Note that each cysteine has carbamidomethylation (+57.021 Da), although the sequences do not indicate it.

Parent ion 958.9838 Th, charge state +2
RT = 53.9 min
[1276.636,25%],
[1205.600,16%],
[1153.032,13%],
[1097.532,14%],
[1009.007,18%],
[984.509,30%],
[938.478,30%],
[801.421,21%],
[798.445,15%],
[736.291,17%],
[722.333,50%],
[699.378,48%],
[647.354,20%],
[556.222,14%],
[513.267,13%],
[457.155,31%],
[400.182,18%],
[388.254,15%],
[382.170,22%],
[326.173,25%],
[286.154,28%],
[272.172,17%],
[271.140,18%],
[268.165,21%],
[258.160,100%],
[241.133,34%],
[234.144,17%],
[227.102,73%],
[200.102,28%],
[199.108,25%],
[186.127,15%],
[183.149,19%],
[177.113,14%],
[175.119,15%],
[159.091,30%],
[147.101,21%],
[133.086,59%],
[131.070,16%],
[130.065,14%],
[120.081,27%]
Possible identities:
* EAAQLQACLDAVMQGLAK (prob. 90%)
Modified residues: only the fixed ones | Elemental formula: C80H137N23O27S2 | Monoisotopic mass: 1915.9496 Da | Precursor neutral mass: 1915.953 Da | Order not fixed by the main ion series: E1-Q4, C8-V12, M13-Q14, G15-K18
Matched peaks: 1276.64 -> y12, 382.17 -> b4-H2O, 647.35 -> y6, 400.18 -> b4, 1205.60 -> y11, 388.25 -> y4, 513.27 -> b5

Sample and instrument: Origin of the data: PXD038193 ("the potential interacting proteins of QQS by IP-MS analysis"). Sample organism: Arabidopsis thaliana. Experimental condition: material: anthers; time: flower stage 12-15; genotype: wild type; extract: anti-FLAG immunoprecipitation. Digest: trypsin. The measurements used LTQ as the mass spectrometer and HCD for fragmentation.